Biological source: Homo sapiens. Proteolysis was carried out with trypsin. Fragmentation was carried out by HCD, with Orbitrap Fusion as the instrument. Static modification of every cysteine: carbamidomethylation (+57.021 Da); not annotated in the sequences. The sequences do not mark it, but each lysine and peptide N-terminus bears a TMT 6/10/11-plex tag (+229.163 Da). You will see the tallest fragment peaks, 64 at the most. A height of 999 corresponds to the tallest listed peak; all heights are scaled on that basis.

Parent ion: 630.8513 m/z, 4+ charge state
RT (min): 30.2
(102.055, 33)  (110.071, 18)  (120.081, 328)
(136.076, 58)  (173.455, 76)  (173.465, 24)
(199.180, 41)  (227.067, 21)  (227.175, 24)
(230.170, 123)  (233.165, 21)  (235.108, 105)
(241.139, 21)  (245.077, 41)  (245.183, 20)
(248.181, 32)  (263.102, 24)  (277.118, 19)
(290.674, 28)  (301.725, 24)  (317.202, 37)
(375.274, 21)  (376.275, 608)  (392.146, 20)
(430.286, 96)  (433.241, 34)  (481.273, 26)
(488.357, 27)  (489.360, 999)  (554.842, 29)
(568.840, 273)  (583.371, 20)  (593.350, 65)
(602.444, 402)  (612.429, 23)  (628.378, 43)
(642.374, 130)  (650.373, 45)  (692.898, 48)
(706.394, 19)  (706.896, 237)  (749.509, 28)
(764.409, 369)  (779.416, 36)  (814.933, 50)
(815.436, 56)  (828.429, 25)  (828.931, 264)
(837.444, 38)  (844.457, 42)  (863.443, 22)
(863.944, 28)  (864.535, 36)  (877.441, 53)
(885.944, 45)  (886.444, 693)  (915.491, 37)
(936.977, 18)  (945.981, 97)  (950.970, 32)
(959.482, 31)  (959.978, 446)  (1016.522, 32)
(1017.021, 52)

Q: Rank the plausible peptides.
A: {"SIYGEKFEDEN[Deamidated]FILK": "99%"}

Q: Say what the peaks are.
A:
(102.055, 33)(imm E)  (110.071, 18)(?)  (120.081, 328)(imm F)
(136.076, 58)(imm Y)  (173.455, 76)(?)  (173.465, 24)(?)
(199.180, 41)(internal IL-28)  (227.067, 21)(internal ED-18)  (227.175, 24)(internal IL)
(230.170, 123)(intact tag)  (233.165, 21)(?)  (235.108, 105)(internal N[Deamidated]F-28)
(241.139, 21)(?)  (245.077, 41)(internal ED)  (245.183, 20)(y2^2)
(248.181, 32)(?)  (263.102, 24)(internal N[Deamidated]F)  (277.118, 19)(internal FE)
(290.674, 28)(?)  (301.725, 24)(y3^2)  (317.202, 37)(b1)
(375.274, 21)(?)  (376.275, 608)(y1)  (392.146, 20)(internal FED)
(430.286, 96)(b2)  (433.241, 34)(?)  (481.273, 26)(?)
(488.357, 27)(?)  (489.360, 999)(y2)  (554.842, 29)(?)
(568.840, 273)(b6^2)  (583.371, 20)(?)  (593.350, 65)(b3)
(602.444, 402)(y3)  (612.429, 23)(?)  (628.378, 43)(?)
(642.374, 130)(b7^2)  (650.373, 45)(b4)  (692.898, 48)(?)
(706.394, 19)(?)  (706.896, 237)(b8^2)  (749.509, 28)(y4)
(764.409, 369)(b9^2)  (779.416, 36)(b5)  (814.933, 50)(?)
(815.436, 56)(?)  (828.429, 25)(?)  (828.931, 264)(b10^2)
(837.444, 38)(?)  (844.457, 42)(?)  (863.443, 22)(?)
(863.944, 28)(?)  (864.535, 36)(y5)  (877.441, 53)(b11-18^2)
(885.944, 45)(?)  (886.444, 693)(b11^2)  (915.491, 37)(?)
(936.977, 18)(?)  (945.981, 97)(?)  (950.970, 32)(b12-18^2)
(959.482, 31)(?)  (959.978, 446)(b12^2)  (1016.522, 32)(b13^2)
(1017.021, 52)(b13^2 iso1)